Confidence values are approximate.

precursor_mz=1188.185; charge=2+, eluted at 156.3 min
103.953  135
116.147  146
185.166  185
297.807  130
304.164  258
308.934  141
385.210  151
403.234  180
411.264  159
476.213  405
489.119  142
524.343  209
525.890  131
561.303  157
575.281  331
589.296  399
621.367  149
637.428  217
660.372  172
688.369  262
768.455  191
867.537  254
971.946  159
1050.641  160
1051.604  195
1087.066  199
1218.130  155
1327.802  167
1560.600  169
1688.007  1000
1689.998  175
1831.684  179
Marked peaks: y9 1051.604; y15 1688.007; b4 385.210; b6 589.296; b7 688.369; a2 185.166; a6 561.303; a7 660.372; int. FGV 304.164; int. PISI 411.264; int. PISIL 524.343; int. PISILI 637.428
Best hit: VIGDFGVPISILIMVLVDSFIK, 60%
Measured neutral mass: 2374.355 Da

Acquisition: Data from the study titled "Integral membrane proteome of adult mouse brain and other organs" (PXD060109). The sample analysed here came from Mus musculus. Conditions of this sample: genotype: wild type; material: spleen; extract: integral membrane fraction (carbonate-extracted); time: adult. The enzyme used for digestion was trypsin.